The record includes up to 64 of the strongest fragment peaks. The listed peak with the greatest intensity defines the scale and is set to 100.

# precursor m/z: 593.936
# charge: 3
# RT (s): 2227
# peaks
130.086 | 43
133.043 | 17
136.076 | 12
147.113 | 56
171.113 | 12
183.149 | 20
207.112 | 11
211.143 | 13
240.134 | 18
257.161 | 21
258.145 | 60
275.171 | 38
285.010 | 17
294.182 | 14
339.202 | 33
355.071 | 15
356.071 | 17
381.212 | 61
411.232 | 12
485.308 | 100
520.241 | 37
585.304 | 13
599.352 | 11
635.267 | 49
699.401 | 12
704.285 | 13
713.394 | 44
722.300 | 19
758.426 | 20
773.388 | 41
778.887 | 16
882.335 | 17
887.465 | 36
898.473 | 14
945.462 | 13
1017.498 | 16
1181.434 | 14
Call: KEDFDSC(cam)NANNPIQK [very high, 99%]
Chemical formula: C73H114N22O28S
Monoisotopic mass: 1778.7894 Da
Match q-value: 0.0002
Taxon: Cajanus cajan
Peak assignments: y1 147.113, y2 275.171, y4 485.308, y5 599.352, y6 713.394, y8 898.473, b2 258.145, b4 520.241, b5 635.267, b6 722.300, b7 882.335, y1-NH3 130.086, y2-H2O 257.161, b2-H2O 240.134, b6-H2O 704.285, int(PI-CO) 183.149, int(PI) 211.143, int(PIQ) 339.202, immonium C(cam) 133.043

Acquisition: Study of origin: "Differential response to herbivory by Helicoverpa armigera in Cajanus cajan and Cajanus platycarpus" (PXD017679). Sample species: Cajanus cajan. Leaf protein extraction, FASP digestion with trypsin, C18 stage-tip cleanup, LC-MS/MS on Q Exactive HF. Sample conditions: material: leaf. Digestion of the proteins employed trypsin. Spectrometer: Q Exactive HF.